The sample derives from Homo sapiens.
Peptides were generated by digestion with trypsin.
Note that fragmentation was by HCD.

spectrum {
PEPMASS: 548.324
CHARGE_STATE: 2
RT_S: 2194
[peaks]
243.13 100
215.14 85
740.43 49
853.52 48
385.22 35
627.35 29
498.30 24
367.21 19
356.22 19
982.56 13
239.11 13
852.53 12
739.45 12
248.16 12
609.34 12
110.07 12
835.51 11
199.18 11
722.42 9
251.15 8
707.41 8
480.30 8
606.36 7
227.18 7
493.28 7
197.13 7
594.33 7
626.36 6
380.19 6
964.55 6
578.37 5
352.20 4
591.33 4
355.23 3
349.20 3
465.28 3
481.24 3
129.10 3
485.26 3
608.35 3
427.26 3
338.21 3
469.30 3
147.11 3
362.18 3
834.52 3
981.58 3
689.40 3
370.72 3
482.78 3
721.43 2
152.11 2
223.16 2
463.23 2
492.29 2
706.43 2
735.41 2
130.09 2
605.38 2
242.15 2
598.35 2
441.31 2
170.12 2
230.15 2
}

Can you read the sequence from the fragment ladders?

Precursor at m/z 548.324 and 2+, hence neutral mass 1094.633 Da.

y ladder, starting at 19.018 for water plus a proton, read from the C-terminus:
y1 147.11: +128.09 = K
y2 248.16: +101.05 = T
y3 385.22: +137.06 = H
y4 498.30: +113.08 = L/I
y5 627.35: +129.05 = maybe E
y6 740.43: +113.08 = L/I
y7 853.52: +113.09 = L/I
y8 982.56: +129.04 = E
Remainder from the last y ion to MH+: 113.08 = L/I

b series read N-terminus first; origin at a proton (1.007):
b2 243.13: +242.12 = possibly E + L/I, or K + N (order not shown)
b3 356.22: +113.09 = L/I
b4 469.30: +113.08 = L/I
b5 598.35: +129.05 = maybe E

So far the sequence reads LELL[gap 129.05]LHTK, with masses in place of the unread parts. L is written for L/I.

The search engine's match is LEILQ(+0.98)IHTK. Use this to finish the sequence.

129.05: Q(+0.98), 129.043 by calculation
The peptide's calculated mass is 1094.634 Da.

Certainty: near certain, 99%
Peaks accounted for: imm. H at 110.07 | y1-H2O at 129.10 | y1-NH3 at 130.09 | y1 at 147.11 | int. IL-CO at 199.18 | a2 at 215.14 | int. IH-CO at 223.16 | int. IL at 227.18 | y2-H2O at 230.15 | int. HT at 239.11 | b2 at 243.13 | y2 at 248.16 | int. IH at 251.15 | b3-H2O at 338.21 | int. IHT at 352.20 | b3 at 356.22 | y3-H2O at 367.21 | y6²⁺ at 370.72 | int. Q(+0.98)IH at 380.19 | y3 at 385.22 | y7²⁺ at 427.26 | a4 at 441.31 | b4 at 469.30 | y4-H2O at 480.30 | int. Q(+0.98)IHT at 481.24 | y8-H2O²⁺ at 482.78 | int. EILQ(+0.98) at 485.26 | int. LQ(+0.98)IH at 493.28 | y4 at 498.30 | b5 at 598.35 | y5-H2O at 609.34 | y5 at 627.35 | y6-H2O at 722.42 | y6 at 740.43 | y7-H2O at 835.51 | y7 at 853.52 | y8-H2O at 964.55 | y8 at 982.56